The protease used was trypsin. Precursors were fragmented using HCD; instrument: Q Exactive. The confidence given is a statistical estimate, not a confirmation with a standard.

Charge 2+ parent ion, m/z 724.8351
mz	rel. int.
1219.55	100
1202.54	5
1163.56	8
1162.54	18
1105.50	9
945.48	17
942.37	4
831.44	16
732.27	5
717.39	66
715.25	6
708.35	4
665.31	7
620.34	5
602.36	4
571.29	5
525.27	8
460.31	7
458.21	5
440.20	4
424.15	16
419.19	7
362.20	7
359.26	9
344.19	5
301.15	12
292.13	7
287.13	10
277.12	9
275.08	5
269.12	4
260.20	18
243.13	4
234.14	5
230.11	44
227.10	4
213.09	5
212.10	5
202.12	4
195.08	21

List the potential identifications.
TQGGC(cam)NNPC(cam)TVIK
Match confidence: 99%

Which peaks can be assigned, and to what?
a2: 202.12
b2-18: 212.10
b2-17: 213.09
b2: 230.11
y2: 260.20
b3-18: 269.12
int. C(cam)N: 275.08
b3: 287.13
y3: 359.26
int. PC(cam)TV: 458.21
y4: 460.31
int. PC(cam)TVI: 571.29
y5: 620.34
y12-18^2: 665.31
b7-17: 715.25
y6: 717.39
b7: 732.27
y7: 831.44
y8: 945.48
y9: 1105.50
y10: 1162.54
y11-17: 1202.54
y11: 1219.55

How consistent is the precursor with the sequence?
Calculated m/z: 724.8347; error: +0.6 ppm.

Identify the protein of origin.
Pathogenesis-related protein R major form (P13046, Nicotiana tabacum), residues 159 to 171 (other genes whose proteins hold it: 2).